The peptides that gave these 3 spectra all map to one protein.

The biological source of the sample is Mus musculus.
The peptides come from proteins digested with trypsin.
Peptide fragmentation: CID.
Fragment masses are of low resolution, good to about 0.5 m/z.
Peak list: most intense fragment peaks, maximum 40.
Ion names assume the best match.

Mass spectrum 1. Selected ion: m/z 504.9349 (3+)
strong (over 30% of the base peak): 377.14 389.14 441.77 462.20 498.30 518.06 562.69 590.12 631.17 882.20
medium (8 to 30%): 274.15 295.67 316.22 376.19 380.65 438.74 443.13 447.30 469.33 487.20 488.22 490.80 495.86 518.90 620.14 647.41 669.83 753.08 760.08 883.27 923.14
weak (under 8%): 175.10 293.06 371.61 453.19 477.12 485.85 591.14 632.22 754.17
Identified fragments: y1 = 175.10, y2 = 274.15, y3 = 389.14, y4 = 518.06, y5 = 631.17, y5²⁺ = 316.22, y6 = 760.08, y6²⁺ = 380.65, y7 = 923.14, y7²⁺ = 462.20, b2 = 443.13, b3 = 590.12, b3²⁺ = 295.67, b4 = 753.08, b4²⁺ = 377.14, b5 = 882.20, b5²⁺ = 441.77, b6²⁺ = 498.30, b7²⁺ = 562.69, b8²⁺ = 620.14, b9²⁺ = 669.83, y6-H2O²⁺ = 371.61, y7-H2O²⁺ = 453.19, y4 M+1 = 518.90, b3 M+1 = 591.14, y5 M+1 = 632.22, b4 M+1 = 754.17, b5 M+1 = 883.27
Sequence: (tmt)-NVFYELEDVR
Reliability: near certain, 99%

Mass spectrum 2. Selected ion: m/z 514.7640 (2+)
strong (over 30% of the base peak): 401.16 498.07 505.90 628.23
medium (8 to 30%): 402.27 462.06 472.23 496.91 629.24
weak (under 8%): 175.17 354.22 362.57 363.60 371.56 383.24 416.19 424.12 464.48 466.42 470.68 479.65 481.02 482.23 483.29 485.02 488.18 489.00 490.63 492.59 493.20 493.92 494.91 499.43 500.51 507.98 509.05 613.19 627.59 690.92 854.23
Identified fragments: y1 = 175.17, y3 = 401.16, y5 = 613.19, b2 = 416.19, b4 = 628.23, b6 = 854.23, y3-H2O = 383.24, p-H2O²⁺ = 505.90, y3 M+1 = 402.27, b4 M+1 = 629.24
Sequence: (tmt)-GEPDPER
Reliability: very likely, 90%

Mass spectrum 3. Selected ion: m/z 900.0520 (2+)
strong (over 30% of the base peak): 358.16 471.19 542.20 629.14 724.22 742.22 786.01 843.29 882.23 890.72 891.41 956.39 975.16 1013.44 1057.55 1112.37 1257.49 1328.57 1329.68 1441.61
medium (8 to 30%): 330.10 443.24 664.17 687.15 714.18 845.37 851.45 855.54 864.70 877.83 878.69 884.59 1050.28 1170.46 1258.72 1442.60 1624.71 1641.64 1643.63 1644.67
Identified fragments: y6 = 687.15, y9 = 956.39, y10 = 1057.55, y11 = 1170.46, y12 = 1257.49, y13 = 1328.57, y14 = 1441.61, b1 = 358.16, b2 = 471.19, b3 = 542.20, b4 = 629.14, b5 = 742.22, b6 = 843.29, b8 = 1013.44, b9 = 1112.37, b14 = 1624.71, b5-H2O = 724.22, a1 = 330.10, a2 = 443.24, a5 = 714.18, p-H2O²⁺ = 890.72, y13 M+1 = 1329.68, y14 M+1 = 1442.60
Sequence: (tmt)-QIASLTGLVQSALLR
Reliability: near certain, 99%

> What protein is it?
SRC kinase signaling inhibitor 1 (Srcin1, Q9QWI6).

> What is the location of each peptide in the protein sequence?
GEPDPER (39-45), NVFYELEDVR (306-315), QIASLTGLVQSALLR (642-656).

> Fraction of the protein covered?
The sequence coverage is 32 of 1250 residues, equal to 3%.